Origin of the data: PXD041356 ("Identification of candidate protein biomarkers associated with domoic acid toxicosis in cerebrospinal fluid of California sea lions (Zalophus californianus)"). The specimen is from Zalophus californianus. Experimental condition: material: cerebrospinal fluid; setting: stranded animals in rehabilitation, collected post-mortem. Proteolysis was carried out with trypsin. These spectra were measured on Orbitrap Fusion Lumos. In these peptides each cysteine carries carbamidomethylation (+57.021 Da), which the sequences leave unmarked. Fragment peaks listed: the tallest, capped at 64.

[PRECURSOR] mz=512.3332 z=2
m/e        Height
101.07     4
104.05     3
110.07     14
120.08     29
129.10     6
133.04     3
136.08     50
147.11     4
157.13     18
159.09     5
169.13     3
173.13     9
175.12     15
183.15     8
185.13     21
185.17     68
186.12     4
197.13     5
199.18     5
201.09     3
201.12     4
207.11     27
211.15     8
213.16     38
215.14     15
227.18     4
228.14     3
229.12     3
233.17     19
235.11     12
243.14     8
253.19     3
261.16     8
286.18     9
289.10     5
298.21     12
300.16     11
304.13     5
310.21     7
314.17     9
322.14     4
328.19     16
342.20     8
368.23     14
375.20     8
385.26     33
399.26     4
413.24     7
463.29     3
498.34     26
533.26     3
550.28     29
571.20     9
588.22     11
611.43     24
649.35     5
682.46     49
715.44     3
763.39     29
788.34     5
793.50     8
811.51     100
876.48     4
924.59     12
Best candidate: VLEALLPLR - 99%
Modified residues: none
Precursor mass error: +3.0 ppm
Intensity explained: 57%
Bonds covered: 7 of 8
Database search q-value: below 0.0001
Assigned peaks: 157.13 -> internal AL-CO, 175.12 -> y1, 183.15 -> internal LP-CO, 185.13 -> internal AL, 185.17 -> a2, 199.18 -> internal LL-CO, 201.09 -> internal EA, 211.15 -> internal LP, 213.16 -> b2, 215.14 -> internal LE-CO, 227.18 -> internal LL, 243.14 -> internal LE, 298.21 -> internal ALL, 314.17 -> internal LEA, 342.20 -> b3, 368.23 -> y3-NH3, 385.26 -> y3, 413.24 -> b4, 498.34 -> y4, 611.43 -> y5, 682.46 -> y6, 793.50 -> y7-H2O, 811.51 -> y7, 924.59 -> y8
Probably co-isolated: FLNVPMFR (2+, m/z 512.28): 261.16 -> b2, 375.20 -> b3, 550.28 -> y4, 649.35 -> y5, 763.39 -> y6, 876.48 -> y7